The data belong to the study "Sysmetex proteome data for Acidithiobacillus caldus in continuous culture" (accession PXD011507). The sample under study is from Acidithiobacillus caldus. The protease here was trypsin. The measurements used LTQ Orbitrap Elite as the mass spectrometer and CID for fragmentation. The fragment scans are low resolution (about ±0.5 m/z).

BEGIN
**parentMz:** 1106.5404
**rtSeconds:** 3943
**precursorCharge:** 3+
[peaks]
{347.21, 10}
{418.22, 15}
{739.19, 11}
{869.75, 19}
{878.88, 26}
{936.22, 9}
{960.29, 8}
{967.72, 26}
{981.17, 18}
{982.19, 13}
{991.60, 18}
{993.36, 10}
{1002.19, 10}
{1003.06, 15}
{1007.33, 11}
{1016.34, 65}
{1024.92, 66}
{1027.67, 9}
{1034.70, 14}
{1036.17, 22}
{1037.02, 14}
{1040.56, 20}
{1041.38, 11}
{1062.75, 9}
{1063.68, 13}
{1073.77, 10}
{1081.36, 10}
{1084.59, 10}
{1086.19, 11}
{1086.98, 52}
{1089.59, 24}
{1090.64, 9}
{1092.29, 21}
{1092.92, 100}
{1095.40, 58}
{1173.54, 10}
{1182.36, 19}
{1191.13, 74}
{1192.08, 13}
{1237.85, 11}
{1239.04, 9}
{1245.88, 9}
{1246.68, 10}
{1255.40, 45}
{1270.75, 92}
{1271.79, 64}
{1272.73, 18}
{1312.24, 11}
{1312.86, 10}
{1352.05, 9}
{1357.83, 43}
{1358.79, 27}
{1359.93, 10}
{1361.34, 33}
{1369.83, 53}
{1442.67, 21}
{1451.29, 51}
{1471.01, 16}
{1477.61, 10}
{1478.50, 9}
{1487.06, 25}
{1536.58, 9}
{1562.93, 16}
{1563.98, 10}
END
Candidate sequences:
* (carb)-GVFAYNDKPLVSIDFNHSPASSTYESSLTK (prob. 40%)
Observed mass: 3316.599 Da
Identified fragments:
  1173.54 y11
  1270.75 y12
  1357.83 y13
  878.88 y16++
  936.22 y17++
  1036.17 y19++
  1312.24 y24++
  967.72 y26+++
  1040.56 y28+++
  347.21 b3
  418.22 b4
  1562.93 b14
  981.17 b17++
  1024.92 b18++
  1084.59 y10-H2O
  1271.79 y12 isotope
  1358.79 y13 isotope
  1563.98 b14 isotope